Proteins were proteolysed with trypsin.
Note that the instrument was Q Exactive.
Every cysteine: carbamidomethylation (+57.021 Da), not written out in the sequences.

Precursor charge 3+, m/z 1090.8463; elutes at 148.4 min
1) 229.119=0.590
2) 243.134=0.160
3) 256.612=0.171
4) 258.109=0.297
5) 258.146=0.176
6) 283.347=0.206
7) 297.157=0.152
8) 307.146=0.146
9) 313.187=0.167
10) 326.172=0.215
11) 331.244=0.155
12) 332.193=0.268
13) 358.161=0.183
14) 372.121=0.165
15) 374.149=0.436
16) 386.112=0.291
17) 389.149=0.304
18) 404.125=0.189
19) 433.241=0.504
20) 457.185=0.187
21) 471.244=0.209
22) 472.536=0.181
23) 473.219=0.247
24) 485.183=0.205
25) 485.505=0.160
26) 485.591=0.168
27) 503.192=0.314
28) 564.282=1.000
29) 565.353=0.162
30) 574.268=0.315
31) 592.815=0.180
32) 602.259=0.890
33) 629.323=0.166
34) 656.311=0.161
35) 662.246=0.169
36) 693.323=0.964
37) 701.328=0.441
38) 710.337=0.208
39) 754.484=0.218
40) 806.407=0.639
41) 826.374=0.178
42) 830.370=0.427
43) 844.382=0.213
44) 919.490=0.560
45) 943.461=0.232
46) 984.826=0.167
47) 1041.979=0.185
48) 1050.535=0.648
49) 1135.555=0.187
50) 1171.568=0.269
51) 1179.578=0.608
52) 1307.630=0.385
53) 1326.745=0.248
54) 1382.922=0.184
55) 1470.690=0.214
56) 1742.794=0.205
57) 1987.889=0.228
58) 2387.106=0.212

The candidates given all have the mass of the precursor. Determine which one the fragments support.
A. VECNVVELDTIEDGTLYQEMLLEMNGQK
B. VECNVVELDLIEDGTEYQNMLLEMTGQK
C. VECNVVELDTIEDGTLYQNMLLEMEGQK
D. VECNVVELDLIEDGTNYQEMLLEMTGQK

VECNVVELDLIEDGTNYQEMLLEMTGQK, listed as D. Matches among the b and y ions: 8 for A, 16 for B, 8 for C and 19 for D.

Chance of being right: 0.99
Annotated peaks:
229.119 b2
243.134 internal-EL
258.109 internal-QE
258.146 y2-NH3
313.187 internal-NVV
332.193 y3
358.161 internal-ELD
374.149 internal-CNV
386.112 internal-ECN-H2O
389.149 b3
404.125 internal-ECN
433.241 y4
471.244 internal-ELDL
473.219 internal-CNVV
485.183 b4-H2O
503.192 b4
564.282 y5
574.268 a5
602.259 b5
693.323 y6
701.328 b6
806.407 y7
830.370 b7
919.490 y8
943.461 b8
1041.979 y18-NH3(2+)
1050.535 y9
1171.568 b10
1179.578 y10
1307.630 y11
1470.690 y12
1742.794 y15